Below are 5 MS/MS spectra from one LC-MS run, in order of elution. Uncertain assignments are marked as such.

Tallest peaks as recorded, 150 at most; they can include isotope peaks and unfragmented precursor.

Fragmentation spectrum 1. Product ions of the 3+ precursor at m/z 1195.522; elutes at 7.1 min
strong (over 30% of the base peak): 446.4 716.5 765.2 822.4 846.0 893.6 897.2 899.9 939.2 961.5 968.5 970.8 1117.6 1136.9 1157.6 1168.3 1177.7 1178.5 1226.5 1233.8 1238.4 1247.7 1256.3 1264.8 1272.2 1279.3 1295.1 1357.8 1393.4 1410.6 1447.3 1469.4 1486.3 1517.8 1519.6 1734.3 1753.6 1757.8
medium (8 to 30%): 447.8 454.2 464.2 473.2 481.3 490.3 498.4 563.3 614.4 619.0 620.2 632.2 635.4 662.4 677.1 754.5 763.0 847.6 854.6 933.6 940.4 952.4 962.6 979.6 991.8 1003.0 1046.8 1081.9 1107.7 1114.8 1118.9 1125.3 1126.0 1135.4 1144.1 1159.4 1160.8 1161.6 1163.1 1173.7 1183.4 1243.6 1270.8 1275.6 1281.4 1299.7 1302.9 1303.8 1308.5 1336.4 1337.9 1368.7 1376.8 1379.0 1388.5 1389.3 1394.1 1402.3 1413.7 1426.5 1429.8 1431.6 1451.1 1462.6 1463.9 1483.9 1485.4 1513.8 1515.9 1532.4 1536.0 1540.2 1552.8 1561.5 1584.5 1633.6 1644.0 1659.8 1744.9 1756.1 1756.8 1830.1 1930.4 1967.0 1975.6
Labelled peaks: -
Leading candidate: no confident match

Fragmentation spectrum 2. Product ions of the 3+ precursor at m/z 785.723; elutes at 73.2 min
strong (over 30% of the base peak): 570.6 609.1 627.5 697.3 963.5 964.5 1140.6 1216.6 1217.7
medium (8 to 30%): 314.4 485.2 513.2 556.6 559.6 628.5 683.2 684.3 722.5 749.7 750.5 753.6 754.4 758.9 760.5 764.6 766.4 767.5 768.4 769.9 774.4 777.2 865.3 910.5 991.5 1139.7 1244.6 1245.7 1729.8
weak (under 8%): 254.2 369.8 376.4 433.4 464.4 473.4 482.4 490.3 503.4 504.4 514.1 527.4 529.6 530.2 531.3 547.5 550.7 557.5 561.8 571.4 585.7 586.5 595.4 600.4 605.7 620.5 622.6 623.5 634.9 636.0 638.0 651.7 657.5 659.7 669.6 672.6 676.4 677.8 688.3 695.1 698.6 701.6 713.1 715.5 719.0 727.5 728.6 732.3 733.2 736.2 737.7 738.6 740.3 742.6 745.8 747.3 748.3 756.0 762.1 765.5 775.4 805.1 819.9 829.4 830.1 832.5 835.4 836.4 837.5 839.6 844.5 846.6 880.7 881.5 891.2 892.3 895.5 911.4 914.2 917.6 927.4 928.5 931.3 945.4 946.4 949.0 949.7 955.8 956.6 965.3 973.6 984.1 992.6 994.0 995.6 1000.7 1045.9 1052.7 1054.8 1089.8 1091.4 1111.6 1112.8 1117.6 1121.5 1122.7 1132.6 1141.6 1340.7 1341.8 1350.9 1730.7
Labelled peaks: -
Leading candidate: unidentified

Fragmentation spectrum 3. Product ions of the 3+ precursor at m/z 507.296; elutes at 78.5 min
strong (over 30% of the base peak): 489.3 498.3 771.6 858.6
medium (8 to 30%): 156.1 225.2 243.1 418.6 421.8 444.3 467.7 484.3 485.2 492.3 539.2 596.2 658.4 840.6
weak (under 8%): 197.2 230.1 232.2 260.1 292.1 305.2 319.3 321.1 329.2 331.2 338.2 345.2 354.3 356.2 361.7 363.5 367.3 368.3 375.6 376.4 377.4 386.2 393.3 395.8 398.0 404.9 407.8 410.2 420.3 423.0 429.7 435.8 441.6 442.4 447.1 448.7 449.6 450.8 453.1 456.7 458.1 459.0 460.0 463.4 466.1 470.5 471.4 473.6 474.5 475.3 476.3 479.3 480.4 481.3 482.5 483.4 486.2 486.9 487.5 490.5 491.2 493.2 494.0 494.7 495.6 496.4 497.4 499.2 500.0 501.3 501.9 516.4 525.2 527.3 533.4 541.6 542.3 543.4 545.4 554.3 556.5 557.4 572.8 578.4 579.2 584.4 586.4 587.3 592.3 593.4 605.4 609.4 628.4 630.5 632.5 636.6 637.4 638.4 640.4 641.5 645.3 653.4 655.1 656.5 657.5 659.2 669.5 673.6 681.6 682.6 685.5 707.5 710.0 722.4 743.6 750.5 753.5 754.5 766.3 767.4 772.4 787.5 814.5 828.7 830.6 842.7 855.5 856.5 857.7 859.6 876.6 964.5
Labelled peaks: -
Leading candidate: unknown

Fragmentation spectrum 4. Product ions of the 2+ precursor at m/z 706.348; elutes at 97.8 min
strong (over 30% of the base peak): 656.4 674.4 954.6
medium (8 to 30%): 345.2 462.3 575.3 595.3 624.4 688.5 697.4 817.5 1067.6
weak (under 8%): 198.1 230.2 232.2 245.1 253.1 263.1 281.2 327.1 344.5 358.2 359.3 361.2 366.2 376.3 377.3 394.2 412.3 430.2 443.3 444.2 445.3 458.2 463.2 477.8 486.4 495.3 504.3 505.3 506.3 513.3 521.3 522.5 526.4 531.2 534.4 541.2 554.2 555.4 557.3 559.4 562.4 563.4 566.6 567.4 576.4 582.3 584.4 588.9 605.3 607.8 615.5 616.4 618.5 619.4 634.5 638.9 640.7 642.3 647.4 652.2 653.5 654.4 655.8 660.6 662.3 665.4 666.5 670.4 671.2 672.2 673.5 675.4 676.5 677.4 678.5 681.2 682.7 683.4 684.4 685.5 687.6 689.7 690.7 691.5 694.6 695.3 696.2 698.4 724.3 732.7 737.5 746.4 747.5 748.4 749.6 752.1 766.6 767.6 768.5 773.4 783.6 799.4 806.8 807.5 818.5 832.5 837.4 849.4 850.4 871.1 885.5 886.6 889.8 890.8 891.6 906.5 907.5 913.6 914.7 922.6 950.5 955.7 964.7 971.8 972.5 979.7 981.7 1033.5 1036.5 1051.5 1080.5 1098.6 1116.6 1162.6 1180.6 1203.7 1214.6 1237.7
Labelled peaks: -
Leading candidate: none found

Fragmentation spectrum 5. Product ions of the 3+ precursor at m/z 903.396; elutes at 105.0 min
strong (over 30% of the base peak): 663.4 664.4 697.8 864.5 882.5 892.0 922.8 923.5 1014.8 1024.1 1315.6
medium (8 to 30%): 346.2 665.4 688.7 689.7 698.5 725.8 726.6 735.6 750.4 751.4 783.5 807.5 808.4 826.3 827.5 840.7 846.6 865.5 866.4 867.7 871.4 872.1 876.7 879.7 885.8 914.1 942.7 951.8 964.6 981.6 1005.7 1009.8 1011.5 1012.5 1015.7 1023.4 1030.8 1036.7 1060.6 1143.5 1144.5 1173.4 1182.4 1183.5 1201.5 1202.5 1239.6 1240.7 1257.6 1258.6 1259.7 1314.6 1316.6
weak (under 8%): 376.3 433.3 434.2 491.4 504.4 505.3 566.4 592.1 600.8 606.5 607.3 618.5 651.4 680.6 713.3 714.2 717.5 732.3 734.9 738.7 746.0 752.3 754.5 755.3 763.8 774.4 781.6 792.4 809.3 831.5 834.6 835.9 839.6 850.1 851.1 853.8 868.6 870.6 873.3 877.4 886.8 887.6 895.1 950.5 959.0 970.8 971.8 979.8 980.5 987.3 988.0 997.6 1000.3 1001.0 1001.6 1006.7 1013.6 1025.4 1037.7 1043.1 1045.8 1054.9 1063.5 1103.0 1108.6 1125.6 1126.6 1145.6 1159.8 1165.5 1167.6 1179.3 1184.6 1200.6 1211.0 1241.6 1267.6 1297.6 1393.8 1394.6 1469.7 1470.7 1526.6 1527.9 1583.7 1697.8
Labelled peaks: -
Leading candidate: no confident match

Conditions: Material from Homo sapiens was analysed. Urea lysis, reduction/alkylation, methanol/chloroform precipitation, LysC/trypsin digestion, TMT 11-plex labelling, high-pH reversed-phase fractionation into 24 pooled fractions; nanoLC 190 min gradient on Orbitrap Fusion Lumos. Sample details: run type: fraction series; strain: Jurkat; material: cells; health: T-cell acute lymphoblastic leukemia cell line; time: 4 hours; tmt channels: vehicle (DMSO) x3, ALV1 1 µM, ALV2 1 µM; fraction: 22. Digested with trypsin. Fragment spectra were generated by CID and measured on Orbitrap Fusion Lumos. Fragments were measured at unit resolution, so match them within 0.5 m/z.